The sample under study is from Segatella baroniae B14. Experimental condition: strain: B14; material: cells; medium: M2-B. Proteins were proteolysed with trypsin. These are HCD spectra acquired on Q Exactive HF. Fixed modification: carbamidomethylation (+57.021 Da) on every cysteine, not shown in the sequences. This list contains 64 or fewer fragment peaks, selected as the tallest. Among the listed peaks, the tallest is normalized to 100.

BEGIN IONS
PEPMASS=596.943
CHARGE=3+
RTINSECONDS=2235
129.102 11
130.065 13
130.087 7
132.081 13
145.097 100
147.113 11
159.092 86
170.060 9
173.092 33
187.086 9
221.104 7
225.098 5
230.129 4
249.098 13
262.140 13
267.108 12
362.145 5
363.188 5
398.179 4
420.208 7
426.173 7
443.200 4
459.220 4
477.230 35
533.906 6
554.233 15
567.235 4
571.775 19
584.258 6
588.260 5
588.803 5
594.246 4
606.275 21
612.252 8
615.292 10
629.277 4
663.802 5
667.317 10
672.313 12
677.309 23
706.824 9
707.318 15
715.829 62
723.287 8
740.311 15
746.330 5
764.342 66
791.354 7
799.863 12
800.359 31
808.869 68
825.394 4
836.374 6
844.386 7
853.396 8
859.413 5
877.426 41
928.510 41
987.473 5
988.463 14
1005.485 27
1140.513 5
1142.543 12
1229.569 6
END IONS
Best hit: TAWSNSHQISAEGGTDK
How sure: secure, 99%
Modifications: none | Chemical formula: C74H113N23O29 | Monoisotopic mass: 1787.8075 Da | Matched intensity: 76% | Organism: Segatella baroniae | Measured neutral mass: 1787.807 Da
Fragment ions:
- 147.113: y1
- 262.140: y2
- 363.188: y3
- 420.208: y4
- 477.230: y5
- 606.275: y6
- 677.309: y7
- 764.342: y8
- 877.426: y9
- 1005.485: y10
- 1142.543: y11
- 571.775: y11²⁺
- 1229.569: y12
- 615.292: y12²⁺
- 672.313: y13²⁺
- 715.829: y14²⁺
- 808.869: y15²⁺
- 844.386: y16²⁺
- 173.092: b2
- 129.102: y1-H2O
- 130.087: y1-NH3
- 459.220: y5-H2O
- 588.260: y6-H2O
- 746.330: y8-H2O
- 859.413: y9-H2O
- 987.473: y10-H2O
- 988.463: y10-NH3
- 663.802: y13-NH3²⁺
- 706.824: y14-H2O²⁺
- 707.318: y14-NH3²⁺
- 799.863: y15-H2O²⁺
- 800.359: y15-NH3²⁺
- 145.097: a2
- 225.098: int. SH
- 426.173: int. SNSH
- 159.092: imm. W